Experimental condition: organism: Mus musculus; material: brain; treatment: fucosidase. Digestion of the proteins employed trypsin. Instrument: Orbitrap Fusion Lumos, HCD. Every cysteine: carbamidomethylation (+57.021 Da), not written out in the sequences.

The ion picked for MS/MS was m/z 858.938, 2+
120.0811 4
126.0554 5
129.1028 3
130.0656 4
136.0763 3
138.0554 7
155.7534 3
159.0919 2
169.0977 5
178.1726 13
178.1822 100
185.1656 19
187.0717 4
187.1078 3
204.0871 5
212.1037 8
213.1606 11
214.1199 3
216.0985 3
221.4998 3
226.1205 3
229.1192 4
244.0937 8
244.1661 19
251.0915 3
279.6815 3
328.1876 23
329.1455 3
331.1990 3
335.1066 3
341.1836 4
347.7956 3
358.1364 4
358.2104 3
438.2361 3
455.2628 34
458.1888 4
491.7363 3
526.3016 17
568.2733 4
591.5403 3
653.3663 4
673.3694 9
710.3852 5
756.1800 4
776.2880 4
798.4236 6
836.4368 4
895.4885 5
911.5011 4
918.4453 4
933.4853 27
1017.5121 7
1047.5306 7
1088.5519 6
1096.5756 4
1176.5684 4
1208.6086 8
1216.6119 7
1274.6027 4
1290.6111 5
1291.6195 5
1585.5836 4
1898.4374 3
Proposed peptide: VIDVNENPYFAPNPK (prob. 0.99)
Mods: none; Elemental formula: C79H117N19O24; Calculated monoisotopic mass: 1715.8519 Da; Bond coverage: 12 of 14; Specificity: one end was not made by the enzyme; Order taken from the database: V1-I2, P14-K15
Annotation: 120.0811 = immonium F; 129.1028 = y1-H2O; 136.0763 = immonium Y; 185.1656 = a2; 213.1606 = b2; 244.1661 = y2; 328.1876 = b3; 329.1455 = internal DVN; 341.1836 = y3-NH3; 358.1364 = internal NEN; 358.2104 = y3; 438.2361 = y4-NH3; 455.2628 = y4; 458.1888 = internal DVNE; 526.3016 = y5; 673.3694 = y6; 836.4368 = y7; 933.4853 = y8; 1047.5306 = y9; 1176.5684 = y10; 1290.6111 = y11; 1291.6195 = y11 13C